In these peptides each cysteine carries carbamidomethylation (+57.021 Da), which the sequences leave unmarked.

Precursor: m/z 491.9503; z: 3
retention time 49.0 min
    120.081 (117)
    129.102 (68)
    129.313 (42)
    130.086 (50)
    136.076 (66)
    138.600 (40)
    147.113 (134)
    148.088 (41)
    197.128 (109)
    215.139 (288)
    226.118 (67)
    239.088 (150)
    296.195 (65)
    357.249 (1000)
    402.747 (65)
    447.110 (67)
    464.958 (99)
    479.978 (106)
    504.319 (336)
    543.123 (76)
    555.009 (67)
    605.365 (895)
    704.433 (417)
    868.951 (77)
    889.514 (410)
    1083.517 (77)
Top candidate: ELVGSVGGAVTFPLK
Probability: 0.90
Formula: C68H112N16O20
Share of listed intensity explained: 75%
Backbone bonds with an ion: 6 of 14
Source protein: SLAM family member 7 (SLAMF7, Q9NQ25)
Location: 28-42
Neutral mass: 1472.829 Da
Explained peaks:
  120.081 immonium F
  129.102 y1-H2O
  130.086 y1-NH3
  147.113 y1
  215.139 a2
  357.249 y3
  504.319 y4
  605.365 y5
  704.433 y6
  889.514 y9

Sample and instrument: The sample was prepared from Homo sapiens. Protease: trypsin. The method of fragmentation was HCD.